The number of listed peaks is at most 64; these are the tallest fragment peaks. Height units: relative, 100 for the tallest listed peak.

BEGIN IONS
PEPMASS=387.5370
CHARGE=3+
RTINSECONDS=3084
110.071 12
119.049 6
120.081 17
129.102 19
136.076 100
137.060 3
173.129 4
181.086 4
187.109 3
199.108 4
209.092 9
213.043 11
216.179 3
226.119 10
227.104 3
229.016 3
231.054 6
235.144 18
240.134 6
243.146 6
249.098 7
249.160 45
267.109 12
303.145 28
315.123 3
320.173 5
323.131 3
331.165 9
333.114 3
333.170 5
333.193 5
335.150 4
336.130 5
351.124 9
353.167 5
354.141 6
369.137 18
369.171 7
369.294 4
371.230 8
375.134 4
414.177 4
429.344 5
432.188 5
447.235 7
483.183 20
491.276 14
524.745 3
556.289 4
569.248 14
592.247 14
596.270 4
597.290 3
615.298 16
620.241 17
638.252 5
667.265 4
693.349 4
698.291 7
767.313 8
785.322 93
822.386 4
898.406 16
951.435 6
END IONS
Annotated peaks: y2 = 333.193, y3 = 447.235, y5^2 = 331.165, b3 = 371.230, b5 = 615.298, b2-18 = 240.134, b5-18 = 597.290
Proposed sequence: KELEDVNKW
Confidence: 0.90
Formula: C52H81N13O17
Monoisotopic mass: 1159.5873 Da
Intensity explained: 8%
Protein match: 3',5'-cyclic-AMP phosphodiesterase 4D (PDE4D, Q08499)
Residues: 396-404
Protein's organism: Homo sapiens
Measured neutral mass: 1159.589 Da
Order not shown by the fragments: K1-L3, K8-W9
Further peaks fit a co-eluting peptide: VYISEHEHF, charge 3, m/z 387.52; its peaks: y2 = 303.145, y3 = 432.188, y4 = 569.248, y5 = 698.291, y6 = 785.322, y7 = 898.406

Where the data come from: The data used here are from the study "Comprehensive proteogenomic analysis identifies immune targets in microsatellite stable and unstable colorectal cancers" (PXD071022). Sample from Homo sapiens. Sample details: material: primary tumor tissue (sigmoid colon); clinical group: colon adenocarcinoma; extract: HLA class I peptides (W6/32 immunoprecipitation). Note that the peptides were measured with no protease digestion. Instrument used: Orbitrap Ascend.